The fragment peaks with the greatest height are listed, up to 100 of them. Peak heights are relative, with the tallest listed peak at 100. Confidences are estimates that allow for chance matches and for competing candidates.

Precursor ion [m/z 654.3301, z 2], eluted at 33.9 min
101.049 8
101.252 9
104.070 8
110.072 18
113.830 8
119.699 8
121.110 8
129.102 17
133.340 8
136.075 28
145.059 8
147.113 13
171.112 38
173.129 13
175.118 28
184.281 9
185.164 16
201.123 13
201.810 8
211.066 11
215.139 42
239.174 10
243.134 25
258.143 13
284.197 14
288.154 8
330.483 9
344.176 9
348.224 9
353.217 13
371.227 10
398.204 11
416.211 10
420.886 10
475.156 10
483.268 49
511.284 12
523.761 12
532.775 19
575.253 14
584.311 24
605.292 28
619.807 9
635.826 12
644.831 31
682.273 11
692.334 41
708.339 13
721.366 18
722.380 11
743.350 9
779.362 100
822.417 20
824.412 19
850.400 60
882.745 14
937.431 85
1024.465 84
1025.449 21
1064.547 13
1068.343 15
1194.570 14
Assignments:
171.11: b(2)
173.13: internal LS-CO
175.12: y(1)
201.12: internal LS
258.14: internal GLS
284.20: b(3)
288.15: internal LSS
353.22: b(4)-H2O
371.23: b(4)
511.28: b(6)-H2O
605.29: y(6)
692.33: y(7)
779.36: y(8)
850.40: y(9)
937.43: y(10)
1024.47: y(11)
1194.57: y(13)
What it could be: {"LGLSSASSSNAASR": "99%"}
Modifications: none
Precursor mass error: -1.6 ppm
Backbone bonds with an ion: 9 of 13
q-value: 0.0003
Stretches of unproven order: S9-S13

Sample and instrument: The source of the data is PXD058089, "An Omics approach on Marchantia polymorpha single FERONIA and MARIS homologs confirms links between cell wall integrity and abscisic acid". The biological material was derived from Marchantia polymorpha. Conditions of this sample: run type: fraction series; material: thallus with rhizoids; pooled conditions: Tak-1, Tak-2, Mpfer-1, Mpmri-1; extract: strong cation exchange fractionation; fraction: SCX fraction 6. Proteolysis: trypsin. The instrument in this experiment was Q Exactive Plus; ions were fragmented by HCD.